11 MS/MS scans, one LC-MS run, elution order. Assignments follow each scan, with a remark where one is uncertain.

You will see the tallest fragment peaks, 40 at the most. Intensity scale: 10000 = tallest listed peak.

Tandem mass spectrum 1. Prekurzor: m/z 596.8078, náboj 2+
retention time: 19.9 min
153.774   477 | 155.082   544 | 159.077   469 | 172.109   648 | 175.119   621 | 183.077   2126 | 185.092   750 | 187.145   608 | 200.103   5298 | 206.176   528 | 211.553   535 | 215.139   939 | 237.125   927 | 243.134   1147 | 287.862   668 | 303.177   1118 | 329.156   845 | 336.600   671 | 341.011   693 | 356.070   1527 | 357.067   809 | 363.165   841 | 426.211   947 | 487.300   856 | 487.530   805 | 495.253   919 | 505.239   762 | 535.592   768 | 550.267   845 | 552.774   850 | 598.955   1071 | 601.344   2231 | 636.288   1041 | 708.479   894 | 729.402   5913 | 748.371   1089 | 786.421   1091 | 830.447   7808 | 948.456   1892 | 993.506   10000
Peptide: AQYTGANAIAGR [confident]
Mods: none | Chemical formula: C50H81N17O17 | Calculated monoisotopic mass: 1191.5996 Da | Matched intensity: 62% | Bonds covered: 7 of 11 | Residues whose order the peaks leave open: A1-Q2, G5-A6, A8-I9, A10-G11
Fragment matches: {"y1": 175.119, "y3": 303.177, "y5": 487.300, "y6": 601.344, "y8": 729.402, "y9": 830.447, "y10": 993.506, "b2": 200.103, "b3": 363.165, "y11-NH3^2": 552.774, "b2-NH3": 183.077, "a2": 172.109, "TG internal": 159.077}

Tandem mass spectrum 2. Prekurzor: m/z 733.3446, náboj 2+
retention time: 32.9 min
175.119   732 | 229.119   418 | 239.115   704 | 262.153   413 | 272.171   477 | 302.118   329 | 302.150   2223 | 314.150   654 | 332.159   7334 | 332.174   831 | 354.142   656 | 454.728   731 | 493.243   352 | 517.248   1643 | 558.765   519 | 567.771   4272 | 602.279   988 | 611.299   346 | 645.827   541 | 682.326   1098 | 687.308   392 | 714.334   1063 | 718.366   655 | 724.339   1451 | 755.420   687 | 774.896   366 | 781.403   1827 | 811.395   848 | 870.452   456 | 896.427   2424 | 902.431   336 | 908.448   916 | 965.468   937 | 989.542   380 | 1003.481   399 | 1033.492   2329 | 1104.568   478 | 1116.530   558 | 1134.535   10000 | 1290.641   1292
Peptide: YVS[Dehydrated]THDVAYWSR [tentative] or YVST[Dehydrated]HDVAYWSR [doubtful]
Fragment matches, taking the likeliest candidate: {"y1": 175.119, "y2": 262.153, "y4": 611.299, "y5": 682.326, "y6": 781.403, "y7": 896.427, "y8": 1033.492, "y8^2": 517.248, "y9": 1134.535, "y9^2": 567.771, "y10^2": 602.279, "b3": 332.159, "y9-H2O": 1116.530, "y9-H2O^2": 558.765, "b3-H2O": 314.150, "p-H2O^2": 724.339, "TH internal": 239.115, "THD internal": 354.142}

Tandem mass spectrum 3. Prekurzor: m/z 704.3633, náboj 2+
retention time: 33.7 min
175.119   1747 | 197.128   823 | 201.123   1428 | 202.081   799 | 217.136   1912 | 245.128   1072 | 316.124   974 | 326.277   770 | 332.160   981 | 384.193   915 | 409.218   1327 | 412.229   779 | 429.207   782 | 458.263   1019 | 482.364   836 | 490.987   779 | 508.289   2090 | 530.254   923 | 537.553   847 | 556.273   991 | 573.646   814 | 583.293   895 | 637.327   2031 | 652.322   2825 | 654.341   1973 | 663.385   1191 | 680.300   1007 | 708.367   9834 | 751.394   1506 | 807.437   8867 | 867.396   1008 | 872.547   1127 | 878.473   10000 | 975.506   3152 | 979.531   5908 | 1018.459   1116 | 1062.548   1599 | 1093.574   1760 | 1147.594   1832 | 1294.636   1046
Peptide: ISNNTAVAEVFSR [confident]
Mods: none | Chemical formula: C60H98N18O21 | Calculated monoisotopic mass: 1406.7154 Da | Matched intensity: 63% | Bonds covered: 11 of 12 | Residues whose order the peaks leave open: F11-S12
Fragment matches: {"y1": 175.119, "y3": 409.218, "y4": 508.289, "y5": 637.327, "y6": 708.367, "y7": 807.437, "y8": 878.473, "y9": 979.531, "y10": 1093.574, "y12": 1294.636, "b2": 201.123, "b4": 429.207, "b5": 530.254, "y2-NH3": 245.128, "b6-H2O": 583.293, "SN internal": 202.081, "SNN internal": 316.124}

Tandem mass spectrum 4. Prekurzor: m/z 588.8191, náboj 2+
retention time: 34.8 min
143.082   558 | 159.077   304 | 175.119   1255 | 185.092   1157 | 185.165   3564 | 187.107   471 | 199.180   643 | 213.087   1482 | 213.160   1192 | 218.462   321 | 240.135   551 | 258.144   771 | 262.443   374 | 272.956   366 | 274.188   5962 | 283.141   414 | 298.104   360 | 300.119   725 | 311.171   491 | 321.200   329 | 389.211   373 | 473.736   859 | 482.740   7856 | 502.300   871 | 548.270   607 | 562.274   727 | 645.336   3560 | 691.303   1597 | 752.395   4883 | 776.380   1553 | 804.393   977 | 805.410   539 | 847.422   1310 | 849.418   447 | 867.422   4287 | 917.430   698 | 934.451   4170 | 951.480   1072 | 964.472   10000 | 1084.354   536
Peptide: VLPDSYLDVR [confident]
Mods: none | Chemical formula: C53H85N13O17 | Calculated monoisotopic mass: 1175.6186 Da | Matched intensity: 66% | Bonds covered: 7 of 9 | Residues whose order the peaks leave open: V1-L2, S5-Y6
Fragment matches: {"y1": 175.119, "y2": 274.188, "y3": 389.211, "y4": 502.300, "y6": 752.395, "y7": 867.422, "y8": 964.472, "y8^2": 482.740, "b2": 213.160, "y7-H2O": 849.418, "y8-H2O^2": 473.736, "a2": 185.165, "PD-CO internal": 185.092, "PD internal": 213.087, "PDS internal": 300.119}

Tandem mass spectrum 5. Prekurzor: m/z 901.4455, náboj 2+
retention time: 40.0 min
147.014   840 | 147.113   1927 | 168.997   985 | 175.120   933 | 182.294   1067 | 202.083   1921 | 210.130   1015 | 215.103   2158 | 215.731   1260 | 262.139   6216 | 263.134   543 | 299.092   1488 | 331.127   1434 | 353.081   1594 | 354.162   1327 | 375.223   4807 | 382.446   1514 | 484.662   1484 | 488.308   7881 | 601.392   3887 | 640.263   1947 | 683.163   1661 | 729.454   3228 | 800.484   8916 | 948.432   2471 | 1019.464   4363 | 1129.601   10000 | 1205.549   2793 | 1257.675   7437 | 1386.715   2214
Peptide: VDSNEQDDVAQILLDK [confident]
Mods: none | Chemical formula: C75H124N20O31 | Calculated monoisotopic mass: 1800.8741 Da | Matched intensity: 69% | Bonds covered: 11 of 15 | Residues whose order the peaks leave open: V1-D2, S3-N4, D7-V9
Fragment matches: {"y1": 147.113, "y2": 262.139, "y3": 375.223, "y4": 488.308, "y5": 601.392, "y6": 729.454, "y7": 800.484, "y10": 1129.601, "y11": 1257.675, "y12": 1386.715, "b2": 215.103, "SN internal": 202.083, "SNE internal": 331.127}

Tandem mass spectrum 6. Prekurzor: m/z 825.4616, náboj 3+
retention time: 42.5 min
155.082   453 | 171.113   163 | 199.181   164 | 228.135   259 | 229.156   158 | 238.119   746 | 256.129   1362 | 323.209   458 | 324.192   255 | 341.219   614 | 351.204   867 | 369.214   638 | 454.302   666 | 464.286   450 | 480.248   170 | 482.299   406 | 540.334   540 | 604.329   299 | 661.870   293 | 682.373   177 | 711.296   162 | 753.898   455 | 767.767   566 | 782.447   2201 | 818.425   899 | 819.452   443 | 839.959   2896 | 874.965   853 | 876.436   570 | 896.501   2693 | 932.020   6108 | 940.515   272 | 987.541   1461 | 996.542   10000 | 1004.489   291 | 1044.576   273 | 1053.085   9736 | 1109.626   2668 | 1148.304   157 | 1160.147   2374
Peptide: no reliable match

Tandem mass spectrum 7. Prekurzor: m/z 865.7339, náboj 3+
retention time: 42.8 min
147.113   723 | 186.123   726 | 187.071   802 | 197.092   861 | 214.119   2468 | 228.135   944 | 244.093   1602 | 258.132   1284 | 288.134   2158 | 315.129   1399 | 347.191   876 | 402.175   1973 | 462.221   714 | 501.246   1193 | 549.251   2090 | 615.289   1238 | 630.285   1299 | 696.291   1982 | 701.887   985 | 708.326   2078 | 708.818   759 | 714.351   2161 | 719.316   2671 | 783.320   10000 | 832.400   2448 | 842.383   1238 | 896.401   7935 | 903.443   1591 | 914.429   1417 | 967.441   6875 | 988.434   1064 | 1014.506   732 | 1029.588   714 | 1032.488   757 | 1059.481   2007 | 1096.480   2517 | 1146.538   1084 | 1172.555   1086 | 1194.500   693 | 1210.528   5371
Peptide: VNPW[Trp->Kynurenin]NVEATGEALNEALSM[Oxidation]SDAEK [fairly confident]
Mods: oxidation to kynurenine on W4 and oxidation on M19 | Chemical formula: C108H171N29O43S | Calculated monoisotopic mass: 2594.1806 Da | Matched intensity: 83% | Bonds covered: 15 of 23 | Residues whose order the peaks leave open: V1-N2, P3-W4, E7-A8, T9-L13, A22-E23
Fragment matches: {"y1": 147.113, "y3": 347.191, "y4": 462.221, "y5": 549.251, "y6": 696.291, "y7": 783.320, "y8": 896.401, "y9": 967.441, "y10": 1096.480, "y11": 1210.528, "b2": 214.119, "b4": 501.246, "b5": 615.289, "b6": 714.351, "b8": 914.429, "y7-CH4SO": 719.316, "y8-CH4SO": 832.400, "y9-CH4SO": 903.443, "y10-CH4SO": 1032.488, "b2-NH3": 197.092, "a2": 186.123, "GE internal": 187.071, "LN internal": 228.135, "NE internal": 244.093, "PW[Trp->Kynurenin] internal": 288.134, "NEA internal": 315.129, "NPW[Trp->Kynurenin] internal": 402.175, "PW[Trp->Kynurenin]NVE internal": 630.285}

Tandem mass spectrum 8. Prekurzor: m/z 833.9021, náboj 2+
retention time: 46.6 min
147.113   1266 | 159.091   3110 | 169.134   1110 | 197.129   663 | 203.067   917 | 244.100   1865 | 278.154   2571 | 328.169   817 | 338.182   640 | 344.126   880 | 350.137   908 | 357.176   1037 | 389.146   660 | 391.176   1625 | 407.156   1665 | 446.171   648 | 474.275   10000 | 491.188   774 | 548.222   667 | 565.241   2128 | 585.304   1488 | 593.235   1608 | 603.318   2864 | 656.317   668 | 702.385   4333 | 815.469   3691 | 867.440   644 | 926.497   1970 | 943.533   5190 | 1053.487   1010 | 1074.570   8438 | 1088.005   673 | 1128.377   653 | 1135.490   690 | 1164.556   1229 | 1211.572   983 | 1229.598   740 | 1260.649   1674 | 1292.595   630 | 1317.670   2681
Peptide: SDFGWMQIVEPVMK [confident]
Mods: none | Chemical formula: C76H115N17O21S2 | Calculated monoisotopic mass: 1665.7895 Da | Matched intensity: 81% | Bonds covered: 11 of 13 | Residues whose order the peaks leave open: S1-D2, P11-V12
Fragment matches: {"y1": 147.113, "y2": 278.154, "y4": 474.275, "y5": 603.318, "y6": 702.385, "y7": 815.469, "y8": 943.533, "y9": 1074.570, "y10": 1260.649, "y11": 1317.670, "b2": 203.067, "b3": 350.137, "b4": 407.156, "b5": 593.235, "y5-H2O": 585.304, "y8-NH3": 926.497, "b4-H2O": 389.146, "a5": 565.241, "PV-CO internal": 169.134, "PV internal": 197.129, "PVM internal": 328.169, "FGW internal": 391.176, "imm W": 159.091}

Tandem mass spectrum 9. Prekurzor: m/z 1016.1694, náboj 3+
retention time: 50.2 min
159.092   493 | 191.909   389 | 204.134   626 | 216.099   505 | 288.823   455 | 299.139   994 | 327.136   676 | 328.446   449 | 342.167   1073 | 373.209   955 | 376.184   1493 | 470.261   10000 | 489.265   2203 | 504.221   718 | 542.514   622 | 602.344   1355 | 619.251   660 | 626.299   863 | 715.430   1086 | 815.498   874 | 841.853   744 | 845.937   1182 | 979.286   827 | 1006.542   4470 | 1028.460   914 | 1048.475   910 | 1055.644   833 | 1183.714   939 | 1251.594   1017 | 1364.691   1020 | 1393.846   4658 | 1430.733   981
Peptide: KPADIDENAPAEIIMNFFETDTIPPEK selected as M+1 [tentative]
Fragment matches: {"y3": 373.209, "y4": 470.261, "b12": 1251.594, "b12^2": 626.299, "b13": 1364.691, "b7-H2O^2": 376.184}

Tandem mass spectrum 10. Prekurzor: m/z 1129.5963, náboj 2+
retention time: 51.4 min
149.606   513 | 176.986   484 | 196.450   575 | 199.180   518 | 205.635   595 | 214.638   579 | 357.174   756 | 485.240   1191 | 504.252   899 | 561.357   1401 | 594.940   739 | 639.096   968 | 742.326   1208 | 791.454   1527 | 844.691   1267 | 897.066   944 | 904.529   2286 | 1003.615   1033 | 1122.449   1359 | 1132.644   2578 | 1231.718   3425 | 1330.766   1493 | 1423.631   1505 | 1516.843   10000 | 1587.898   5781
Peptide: ALDNADAAGEVVEVLTESLTLK [fairly confident]
Mods: none | Chemical formula: C97H164N24O37 | Calculated monoisotopic mass: 2257.1689 Da | Matched intensity: 75% | Bonds covered: 10 of 21 | Residues whose order the peaks leave open: A1-A5, D6-A7, G9-E10, T16-E17, S18-K22
Fragment matches: {"y5": 561.357, "y7": 791.454, "y8": 904.529, "y9": 1003.615, "y10": 1132.644, "y11": 1231.718, "y12": 1330.766, "y14": 1516.843, "y15": 1587.898, "b5": 485.240, "b8": 742.326, "AGEV internal": 357.174}

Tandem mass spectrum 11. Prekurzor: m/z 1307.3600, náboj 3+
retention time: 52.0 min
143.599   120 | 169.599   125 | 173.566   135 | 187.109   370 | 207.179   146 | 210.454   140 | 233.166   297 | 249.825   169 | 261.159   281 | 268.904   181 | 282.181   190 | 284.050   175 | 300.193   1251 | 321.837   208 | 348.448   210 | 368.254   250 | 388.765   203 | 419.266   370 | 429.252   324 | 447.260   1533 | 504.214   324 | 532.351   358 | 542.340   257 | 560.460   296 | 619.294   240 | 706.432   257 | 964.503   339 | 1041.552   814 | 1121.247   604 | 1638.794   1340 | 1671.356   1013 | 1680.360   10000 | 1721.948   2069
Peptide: SVLFIPPGVEIEELTDDMVLPGSNIVIGPFAGHSQIK selected as M+1 [tentative]
Fragment matches: {"y10": 1041.552, "y17": 1721.948, "y32^2": 1680.360, "b2": 187.109, "b3": 300.193, "b4": 447.260, "y32-H2O^2": 1671.356, "b3-H2O": 282.181, "b4-H2O": 429.252, "b5-H2O": 542.340, "a4": 419.266, "LF-CO internal": 233.166, "LF internal": 261.159}

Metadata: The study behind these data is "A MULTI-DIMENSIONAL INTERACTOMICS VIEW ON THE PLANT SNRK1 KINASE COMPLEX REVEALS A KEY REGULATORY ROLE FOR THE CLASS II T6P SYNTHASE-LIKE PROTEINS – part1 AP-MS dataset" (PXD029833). Sample origin: Arabidopsis thaliana. The study maps the protein interaction landscape of the plant SnRK1 kinase complex in Arabidopsis. This part holds affinity purification–mass spectrometry runs of GSrhino-tagged SnRK1 subunits and interactors, expressed in cell cultures or seedlings, with some experiments using DSP cross-linking or digitonin. The protease here was trypsin.